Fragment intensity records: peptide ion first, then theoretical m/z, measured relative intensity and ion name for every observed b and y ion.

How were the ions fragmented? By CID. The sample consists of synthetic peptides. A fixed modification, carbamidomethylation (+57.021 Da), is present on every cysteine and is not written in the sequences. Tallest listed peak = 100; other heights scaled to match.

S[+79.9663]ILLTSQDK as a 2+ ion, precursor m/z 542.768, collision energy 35
239.119   10% y4++ | 262.140   8% y2 | 281.090   16% b2 | 390.198   8% y3
394.174   76% b3 | 402.727   13% y7++ | 459.269   4% y8++ | 477.230   56% y4
507.258   56% b4 | 578.278   100% y5 | 608.305   20% b5 | 691.362   82% y6
695.338   2% b6 | 804.446   61% y7 | 823.396   5% b7 | 938.423   6% b8

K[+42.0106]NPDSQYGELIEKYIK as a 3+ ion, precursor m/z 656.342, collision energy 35
285.156   8% b2 | 551.355   1% y4 | 644.314   1% b11++ | 680.398   1% y5
735.896   4% y12++ | 793.482   2% y6 | 841.935   100% y14++ | 898.957   3% y15++

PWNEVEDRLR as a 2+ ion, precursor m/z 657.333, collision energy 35
284.139   20% b2 | 288.203   27% y2 | 344.690   2% y5++ | 394.225   4% y6++
398.182   18% b3 | 444.304   100% y3 | 458.746   3% y7++ | 513.736   3% b8++
515.767   20% y8++ | 527.225   30% b4 | 559.331   18% y4 | 570.278   6% b9++
608.807   43% y9++ | 626.293   27% b5 | 688.374   5% y5 | 755.336   13% b6
787.442   13% y6 | 870.363   67% b7 | 916.485   3% y7 | 1026.464   12% b8
1030.528   5% y8 | 1139.548   21% b9

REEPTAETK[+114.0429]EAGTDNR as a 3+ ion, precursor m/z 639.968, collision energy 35
286.151   6% b2 | 289.162   62% y2 | 404.189   11% y3 | 407.190   2% b7++
415.194   32% b3 | 457.714   4% b8++ | 502.741   18% y8++ | 505.237   16% y4
512.246   3% b4 | 553.265   32% y9++ | 562.258   95% y5 | 578.783   9% b9++
613.294   28% b5 | 617.787   5% y10++ | 633.295   63% y6 | 653.305   1% y11++
678.823   15% b11++ | 684.331   51% b6 | 707.334   8% b12++ | 752.355   9% y13++
757.858   11% b13++ | 762.338   75% y7 | 813.374   100% b7 | 815.371   53% b14++
816.877   4% y14++ | 872.393   6% b15++ | 881.398   2% y15++ | 914.421   42% b8
1004.476   7% y8 | 1105.523   4% y9 | 1156.559   3% b9 | 1285.602   1% b10

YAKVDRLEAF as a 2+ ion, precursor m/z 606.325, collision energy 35
235.108   7% b2 | 237.123   6% y2 | 363.203   7% b3 | 366.166   1% y3
423.745   3% b7++ | 462.271   24% b4 | 479.250   4% y4 | 488.267   43% b8++
489.274   100% y8++ | 523.785   73% b9++ | 524.793   24% y9++ | 577.298   13% b5
635.351   18% y5 | 733.399   6% b6 | 750.378   50% y6 | 846.483   7% b7
849.446   69% y7 | 975.526   14% b8 | 977.541   16% y8 | 1046.563   8% b9
1048.579   2% y9

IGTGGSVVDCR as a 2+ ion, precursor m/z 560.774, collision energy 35
171.113   2% b2 | 175.119   5% y1 | 272.160   8% b3 | 324.660   2% y5++
329.182   5% b4 | 335.150   100% y2 | 368.176   7% y6++ | 386.203   4% b5
396.687   3% y7++ | 425.198   2% y8++ | 450.177   45% y3 | 473.235   4% b6
475.722   43% y9++ | 504.232   25% y10++ | 549.245   62% y4 | 572.304   3% b7
648.313   34% y5 | 671.372   10% b8 | 735.345   22% y6 | 786.399   54% b9
792.367   27% y7 | 849.388   35% y8 | 946.430   2% b10 | 950.436   10% y9
1007.457   13% y10

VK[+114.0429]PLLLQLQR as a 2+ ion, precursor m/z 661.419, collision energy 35
342.214   17% b2 | 416.262   2% y3 | 490.816   3% y8++ | 544.320   4% y4
552.350   1% b4 | 611.885   5% y9++ | 770.488   4% y6 | 778.519   2% b6
906.577   1% b7 | 980.625   100% y8 | 1019.661   1% b8

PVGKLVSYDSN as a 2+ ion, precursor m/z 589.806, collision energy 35
197.128   26% b2 | 220.093   13% y2 | 254.150   6% b3 | 335.120   23% y3
341.218   6% b7++ | 382.245   29% b4 | 422.750   10% b8++ | 463.235   10% y8++
480.263   94% b9++ | 495.329   23% b5 | 498.183   32% y4 | 523.779   94% b10++
541.280   16% y10++ | 594.397   19% b6 | 681.429   39% b7 | 684.284   19% y6
797.368   16% y7 | 844.493   58% b8 | 959.520   39% b9 | 982.484   100% y9
1046.552   10% b10 | 1081.552   10% y10

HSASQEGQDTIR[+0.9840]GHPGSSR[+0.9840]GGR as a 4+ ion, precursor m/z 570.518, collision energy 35
225.098   1% b2 | 256.117   3% b5++ | 289.162   2% y3 | 296.135   3% b3
320.638   18% b6++ | 349.149   24% b7++ | 375.855   2% y11+++ | 383.167   6% b4
387.696   9% y8++ | 413.178   30% b8++ | 447.232   12% y13+++ | 456.226   2% y9++
456.876   1% b13+++ | 470.691   12% b9++ | 484.736   33% y10++ | 485.575   15% y14+++
511.226   22% b5 | 521.215   39% b10++ | 528.261   18% y15+++ | 533.279   4% y5
534.913   2% b15+++ | 547.268   23% y16+++ | 563.279   46% y11++ | 577.757   4% b11++
590.282   3% y17+++ | 620.311   53% y6 | 632.968   1% y18+++ | 640.269   35% b6
656.300   7% b12++ | 661.979   3% y19+++ | 664.304   1% b19+++ | 670.345   50% y13++
697.290   15% b7 | 714.669   1% y21+++ | 727.858   100% y14++ | 753.340   3% b14++
774.385   7% y8 | 791.888   17% y15++ | 820.398   14% y16++ | 825.349   9% b8
884.920   3% y17++ | 940.375   4% b9 | 1024.462   2% b20++ | 1041.423   2% b10

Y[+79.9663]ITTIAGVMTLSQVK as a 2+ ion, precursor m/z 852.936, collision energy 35
357.121   9% b2 | 374.240   3% y3 | 458.169   9% b3 | 461.272   16% y4
559.216   6% b4 | 574.356   6% y5 | 672.300   9% b5 | 675.404   19% y6
731.421   1% y14++ | 743.338   13% b6 | 800.359   3% b7 | 806.444   54% y7
899.427   12% b8 | 905.512   6% y8 | 962.534   37% y9 | 1030.468   4% b9
1033.571   100% y10 | 1131.516   1% b10 | 1146.655   11% y11 | 1244.600   4% b11
1247.703   8% y12 | 1331.632   1% b12 | 1348.750   6% y13 | 1459.690   1% b13
1558.759   3% b14

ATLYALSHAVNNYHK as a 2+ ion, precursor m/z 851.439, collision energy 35
284.172   10% y2 | 429.229   4% b8++ | 447.235   10% y3 | 449.239   7% b4
491.746   8% y8++ | 520.277   11% b5 | 535.262   4% y9++ | 561.278   15% y4
571.304   7% b11++ | 591.804   6% y10++ | 627.323   18% y11++ | 628.325   7% b12++
633.361   8% b6 | 675.321   52% y5 | 708.855   35% y12++ | 709.857   14% b13++
720.393   6% b7 | 765.397   39% y13++ | 774.389   44% y6 | 778.386   100% b14++
815.920   17% y14++ | 845.426   7% y7 | 857.452   6% b8 | 928.489   38% b9
982.485   68% y8 | 1027.557   58% b10 | 1069.517   92% y9 | 1141.600   20% b11
1182.601   39% y10 | 1253.639   24% y11 | 1255.643   28% b12 | 1416.702   7% y12
1418.706   58% b13 | 1555.765   7% b14

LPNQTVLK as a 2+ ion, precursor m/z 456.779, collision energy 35
147.113   2% y1 | 211.144   4% b2 | 260.197   3% y2 | 325.187   2% b3
351.711   4% y6++ | 359.265   1% y3 | 400.237   100% y7++ | 588.372   3% y5
653.362   3% b6 | 702.414   19% y6 | 766.446   3% b7 | 799.467   12% y7

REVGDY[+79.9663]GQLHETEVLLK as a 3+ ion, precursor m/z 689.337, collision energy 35
260.197   8% y2 | 286.151   6% b2 | 373.281   7% y3 | 385.219   10% b3
400.652   2% b6++ | 416.245   1% y7++ | 429.163   6% b7++ | 442.241   4% b4
472.349   12% y4 | 484.774   25% y8++ | 493.192   3% b8++ | 541.316   10% y9++
549.734   4% b9++ | 557.268   34% b5 | 601.392   6% y5 | 605.346   3% y10++
618.264   20% b10++ | 633.856   6% y11++ | 682.785   3% b11++ | 702.440   14% y6
733.309   7% b12++ | 755.371   38% y12++ | 797.830   52% b13++ | 800.297   6% b6
812.885   6% y13++ | 831.482   27% y7 | 841.395   17% y14++ | 847.365   100% b14++
857.319   5% b7 | 890.930   13% y15++ | 903.907   75% b15++ | 955.451   3% y16++
960.449   19% b16++ | 968.541   22% y8 | 985.378   22% b8 | 1081.625   5% y9
1098.462   26% b9 | 1235.521   2% b10 | 1364.563   1% b11

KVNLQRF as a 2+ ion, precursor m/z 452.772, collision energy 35
166.086   4% y1 | 228.171   5% b2 | 322.187   5% y2 | 339.190   1% y5++
342.214   2% b3 | 370.232   23% b6++ | 388.724   3% y6++ | 563.330   17% y4
583.356   2% b5 | 677.373   100% y5 | 739.457   3% b6 | 776.441   74% y6